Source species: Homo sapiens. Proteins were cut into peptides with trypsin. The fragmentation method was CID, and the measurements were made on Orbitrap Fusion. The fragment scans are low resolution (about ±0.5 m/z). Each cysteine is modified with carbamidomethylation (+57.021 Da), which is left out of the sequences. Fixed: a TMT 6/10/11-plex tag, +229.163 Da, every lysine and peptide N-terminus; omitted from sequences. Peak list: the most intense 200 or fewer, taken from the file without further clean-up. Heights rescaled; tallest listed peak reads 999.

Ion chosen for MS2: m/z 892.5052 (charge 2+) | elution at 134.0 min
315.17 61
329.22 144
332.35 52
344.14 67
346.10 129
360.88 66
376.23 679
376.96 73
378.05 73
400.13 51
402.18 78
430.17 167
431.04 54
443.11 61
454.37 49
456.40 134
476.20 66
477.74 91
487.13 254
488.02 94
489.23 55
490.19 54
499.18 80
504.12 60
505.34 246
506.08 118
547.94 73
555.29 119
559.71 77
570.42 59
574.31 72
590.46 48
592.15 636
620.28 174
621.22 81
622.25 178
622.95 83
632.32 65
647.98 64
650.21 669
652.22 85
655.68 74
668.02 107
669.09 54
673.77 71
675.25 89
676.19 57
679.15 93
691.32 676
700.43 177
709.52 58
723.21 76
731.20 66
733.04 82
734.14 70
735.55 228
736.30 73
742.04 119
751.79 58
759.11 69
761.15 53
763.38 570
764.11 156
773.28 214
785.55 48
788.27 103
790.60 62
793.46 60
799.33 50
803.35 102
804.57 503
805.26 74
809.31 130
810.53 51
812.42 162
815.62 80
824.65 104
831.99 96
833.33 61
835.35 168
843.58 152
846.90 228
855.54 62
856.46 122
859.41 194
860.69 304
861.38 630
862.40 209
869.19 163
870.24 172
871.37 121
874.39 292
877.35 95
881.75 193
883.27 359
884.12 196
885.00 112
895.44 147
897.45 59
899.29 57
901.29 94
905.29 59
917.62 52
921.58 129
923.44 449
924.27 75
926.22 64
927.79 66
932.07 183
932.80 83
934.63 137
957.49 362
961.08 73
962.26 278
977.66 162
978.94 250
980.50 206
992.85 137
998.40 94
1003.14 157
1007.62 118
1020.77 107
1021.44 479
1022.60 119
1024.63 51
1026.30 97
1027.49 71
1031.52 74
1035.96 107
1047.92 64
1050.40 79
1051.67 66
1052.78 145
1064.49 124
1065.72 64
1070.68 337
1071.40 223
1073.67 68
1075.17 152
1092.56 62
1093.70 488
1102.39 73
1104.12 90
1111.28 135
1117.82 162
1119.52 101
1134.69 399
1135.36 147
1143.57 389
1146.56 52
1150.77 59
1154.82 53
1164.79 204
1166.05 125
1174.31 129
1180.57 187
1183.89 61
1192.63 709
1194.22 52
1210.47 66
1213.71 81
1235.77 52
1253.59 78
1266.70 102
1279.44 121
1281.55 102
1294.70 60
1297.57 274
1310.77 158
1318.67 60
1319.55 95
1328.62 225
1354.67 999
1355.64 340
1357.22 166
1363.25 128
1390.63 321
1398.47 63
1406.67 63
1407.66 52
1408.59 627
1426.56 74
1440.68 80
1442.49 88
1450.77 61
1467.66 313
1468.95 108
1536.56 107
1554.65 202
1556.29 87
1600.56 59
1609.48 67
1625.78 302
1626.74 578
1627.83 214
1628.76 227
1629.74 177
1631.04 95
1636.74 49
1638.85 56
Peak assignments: y1 (376.23), y2 (505.34), y3 (592.15), y4 (691.32), y5 (804.57), y6 (861.38), y7 (1021.44), y8 (1134.69), y9 (1297.57), y10 (1354.67), y11 (1467.66), b2 (430.17), b3 (487.13), b4 (650.21), b5 (763.38), b6 (923.44), b7 (980.50), b8 (1093.70), b9 (1192.63), b11 (1408.59), y3-H2O (574.31), y11-NH3 (1450.77), b4-H2O (632.32), b11-H2O (1390.63), a2 (402.18), a4 (622.25), parent-H2O^2+ (883.27), b2 M+1 (431.04), b3 M+1 (488.02), y6 M+1 (862.40), b6 M+1 (924.27), y7 M+1 (1022.60), y10 M+1 (1355.64)
Leading candidate: SLGYLCGLVSEK
Confidence: 99%
Modifications: only the fixed ones | Chemical formula: C74[13C]8H136N16[15N]2O23S | Monoisotopic mass: 1782.9956 Da | Precursor mass error: +0.2 ppm | Share of listed intensity explained: 39% | Backbone bonds with an ion: 11 of 11 | Protein match: Trafficking protein particle complex subunit 10 (TRAPPC10, P48553) | Protein positions: 398-409 | Stretches of unproven order: none